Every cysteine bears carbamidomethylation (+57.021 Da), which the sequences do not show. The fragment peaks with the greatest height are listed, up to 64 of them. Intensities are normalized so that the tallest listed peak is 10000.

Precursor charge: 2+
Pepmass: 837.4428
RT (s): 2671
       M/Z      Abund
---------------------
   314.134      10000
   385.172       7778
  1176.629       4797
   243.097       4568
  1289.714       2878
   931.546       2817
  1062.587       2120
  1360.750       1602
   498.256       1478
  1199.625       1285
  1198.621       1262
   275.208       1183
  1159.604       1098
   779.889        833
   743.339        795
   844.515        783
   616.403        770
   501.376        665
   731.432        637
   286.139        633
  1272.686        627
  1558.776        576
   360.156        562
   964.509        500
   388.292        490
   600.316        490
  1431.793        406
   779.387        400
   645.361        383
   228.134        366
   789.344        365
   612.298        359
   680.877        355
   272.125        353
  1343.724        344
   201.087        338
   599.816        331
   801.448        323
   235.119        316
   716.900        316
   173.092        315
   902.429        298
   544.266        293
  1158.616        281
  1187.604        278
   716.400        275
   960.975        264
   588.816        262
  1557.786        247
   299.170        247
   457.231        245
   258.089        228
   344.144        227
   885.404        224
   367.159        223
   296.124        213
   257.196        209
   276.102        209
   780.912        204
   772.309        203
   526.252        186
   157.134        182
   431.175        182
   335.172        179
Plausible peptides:
1) (ac)-AEAALNMSLDDLIKK, high
PTMs: acetylation on the N-terminus
Formula: C72H124N18O25S
Mass error: +0.3 ppm
Precursor neutral mass: 1672.871 Da
Peak labels: 314.13: b3, 385.17: b4, 1176.63: y10, 243.10: b2, 1289.71: y11, 931.55: y8, 1062.59: y9, 1360.75: y12, 498.26: b5, 275.21: y2, 1159.60: y10-NH3, 743.34: b7, 844.52: y7, 616.40: y5, 501.38: y4, 731.43: y6, 286.14: a3, 1272.69: y11-NH3, 388.29: y3, 1431.79: y13, 645.36: y11(2+), 228.13: LN internal, 612.30: b6, 680.88: y12(2+), 272.13: EAA internal, 1343.72: y12-NH3, 201.09: EA internal, 716.90: y13(2+) iso1, 173.09: EA-CO internal, 1158.62: y10-H2O, 716.40: y13(2+), 588.82: y10(2+), 299.17: ALN internal, 457.23: LDDL internal, 344.14: LDD internal, 367.16: b4-H2O, 296.12: b3-H2O, 257.20: y2-H2O, 780.91: y14(2+), 431.18: SLDD internal

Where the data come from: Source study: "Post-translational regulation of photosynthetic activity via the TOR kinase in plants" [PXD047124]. Species of origin: Nicotiana benthamiana. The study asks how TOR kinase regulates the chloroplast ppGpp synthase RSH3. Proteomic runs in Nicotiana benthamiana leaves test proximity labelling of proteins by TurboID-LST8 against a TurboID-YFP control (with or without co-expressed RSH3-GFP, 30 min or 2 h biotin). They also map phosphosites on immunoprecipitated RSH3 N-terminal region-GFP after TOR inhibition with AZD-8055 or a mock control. Agroinfiltrated leaves; biotin-labelled proteins enriched on streptavidin beads, or GFP-fusions immunoprecipitated with anti-GFP nanobody beads; on-bead or S-trap trypsin digestion; C18 nanoLC, Q Exactive Plus positive mode, top-10 DDA. Sample conditions: material: leaf; treatment: AZD-8055 (TOR inhibitor); dose: 10 µM. Enzyme: trypsin. Fragmentation technique: HCD.